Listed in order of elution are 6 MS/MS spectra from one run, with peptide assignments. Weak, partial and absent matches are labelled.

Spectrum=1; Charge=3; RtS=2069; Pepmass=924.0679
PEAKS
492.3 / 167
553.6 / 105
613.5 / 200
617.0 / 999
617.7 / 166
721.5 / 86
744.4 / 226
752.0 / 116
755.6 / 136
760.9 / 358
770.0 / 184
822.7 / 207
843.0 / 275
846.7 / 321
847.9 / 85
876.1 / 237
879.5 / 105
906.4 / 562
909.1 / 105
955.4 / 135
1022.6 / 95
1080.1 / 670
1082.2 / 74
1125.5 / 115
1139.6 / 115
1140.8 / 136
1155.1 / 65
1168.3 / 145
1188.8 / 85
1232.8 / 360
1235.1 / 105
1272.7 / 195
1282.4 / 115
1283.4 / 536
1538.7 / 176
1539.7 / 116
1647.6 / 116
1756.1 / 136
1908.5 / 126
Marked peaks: none
Putative peptide: no peptide assigned

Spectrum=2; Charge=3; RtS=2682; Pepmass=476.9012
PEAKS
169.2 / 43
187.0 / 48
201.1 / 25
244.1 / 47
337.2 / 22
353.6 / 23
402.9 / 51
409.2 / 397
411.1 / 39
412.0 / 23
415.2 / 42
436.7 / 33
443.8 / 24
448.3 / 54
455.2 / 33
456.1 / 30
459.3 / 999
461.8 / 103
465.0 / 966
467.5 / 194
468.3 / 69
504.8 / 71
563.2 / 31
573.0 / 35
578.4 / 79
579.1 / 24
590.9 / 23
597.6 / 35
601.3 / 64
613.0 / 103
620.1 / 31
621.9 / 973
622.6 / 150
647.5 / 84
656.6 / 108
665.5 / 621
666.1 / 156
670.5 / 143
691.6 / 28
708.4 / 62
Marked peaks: none
Putative peptide: unknown

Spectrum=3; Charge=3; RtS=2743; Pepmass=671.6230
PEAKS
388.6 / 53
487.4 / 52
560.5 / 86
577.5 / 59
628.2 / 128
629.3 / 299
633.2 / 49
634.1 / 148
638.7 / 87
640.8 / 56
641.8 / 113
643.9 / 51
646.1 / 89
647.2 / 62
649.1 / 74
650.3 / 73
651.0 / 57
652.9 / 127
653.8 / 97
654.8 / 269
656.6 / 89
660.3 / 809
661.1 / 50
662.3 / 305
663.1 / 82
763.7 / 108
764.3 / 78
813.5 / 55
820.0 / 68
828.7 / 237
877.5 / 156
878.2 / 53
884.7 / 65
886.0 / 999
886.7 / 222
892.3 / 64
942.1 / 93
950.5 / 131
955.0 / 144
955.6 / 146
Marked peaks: 660.3 is y11^2, 641.8 is b11^2, 763.7 is b13^2, 813.5 is b14^2, 878.2 is y15^2
Putative peptide: KEDTAFSDWSDEDVPDR selected as M+1
Confidence: toss-up

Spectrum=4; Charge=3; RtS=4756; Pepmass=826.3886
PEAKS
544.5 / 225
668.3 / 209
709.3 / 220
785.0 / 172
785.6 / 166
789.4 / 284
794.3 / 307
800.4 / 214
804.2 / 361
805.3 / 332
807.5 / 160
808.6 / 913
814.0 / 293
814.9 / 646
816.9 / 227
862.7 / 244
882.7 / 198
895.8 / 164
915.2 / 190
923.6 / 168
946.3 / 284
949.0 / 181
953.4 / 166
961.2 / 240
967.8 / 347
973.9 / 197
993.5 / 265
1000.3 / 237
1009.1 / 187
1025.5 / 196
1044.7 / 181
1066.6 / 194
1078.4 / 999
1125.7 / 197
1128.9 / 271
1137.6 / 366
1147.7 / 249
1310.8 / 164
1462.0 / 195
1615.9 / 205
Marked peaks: 1078.4 is b11, 808.6 is b16^2, 1137.6 is b23^2, 967.8 is b19^2, 1128.9 is b23-H2O^2, 1147.7 is b12-H2O, 862.7 is y9, 544.5 is y6, 1615.9 is b16, 1066.6 is b21^2, 915.2 is b18-H2O^2, 895.8 is b17^2
Putative peptide: PIGPDDAIDALSSDFTC[+71.0371]GSPTAAGK
Confidence: toss-up

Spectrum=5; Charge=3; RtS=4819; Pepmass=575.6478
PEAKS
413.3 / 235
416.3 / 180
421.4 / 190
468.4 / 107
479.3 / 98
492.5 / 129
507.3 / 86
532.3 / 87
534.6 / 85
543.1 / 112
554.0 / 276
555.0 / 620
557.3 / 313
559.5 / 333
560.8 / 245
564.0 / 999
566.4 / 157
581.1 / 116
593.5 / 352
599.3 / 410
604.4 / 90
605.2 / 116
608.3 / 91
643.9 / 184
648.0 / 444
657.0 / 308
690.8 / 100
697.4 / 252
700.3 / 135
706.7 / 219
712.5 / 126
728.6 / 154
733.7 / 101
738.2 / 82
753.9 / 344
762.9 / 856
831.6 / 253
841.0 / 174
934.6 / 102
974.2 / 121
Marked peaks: 564.0 is y9^2, 762.9 is y13^2, 599.3 is b6, 593.5 is y5, 657.0 is y11^2, 413.3 is b4, 706.7 is y12^2, 421.4 is y3 or b8^2, 492.5 is y4, 712.5 is b7, 507.3 is y8^2
Putative peptide: SLLVSVLEYQTAVM[Oxidation]R
Confidence: near certain
Explained intensity: 42%; Species: Homo sapiens

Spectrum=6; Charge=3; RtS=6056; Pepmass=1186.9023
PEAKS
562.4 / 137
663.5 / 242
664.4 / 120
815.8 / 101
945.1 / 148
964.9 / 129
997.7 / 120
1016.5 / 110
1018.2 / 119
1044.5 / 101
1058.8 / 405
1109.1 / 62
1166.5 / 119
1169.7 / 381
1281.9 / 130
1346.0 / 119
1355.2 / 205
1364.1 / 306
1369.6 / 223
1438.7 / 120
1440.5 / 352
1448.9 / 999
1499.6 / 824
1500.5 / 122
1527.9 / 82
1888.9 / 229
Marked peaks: 1448.9 is b26^2, 1499.6 is b27^2, 1058.8 is b19^2, 1364.1 is b24^2, 663.5 is y6, 1888.9 is b17, 945.1 is b17^2, 562.4 is y5, 664.4 is y6 M+1, 1016.5 is y19^2, 1527.9 is b28^2
Putative peptide: TFDVNNPLHLDYVM[Oxidation]AAANLFAQTYGLTGSQDR
Confidence: very likely
Explained intensity: 60%; Species: Homo sapiens

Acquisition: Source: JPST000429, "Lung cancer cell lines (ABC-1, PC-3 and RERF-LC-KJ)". The sample was obtained from Homo sapiens. The sample: strain: PC-3; material: cells; health: lung adenocarcinoma. The digest was prepared with trypsin. Run on LTQ Orbitrap, fragmented with CID. Expect fragment mass errors of up to 0.5 m/z.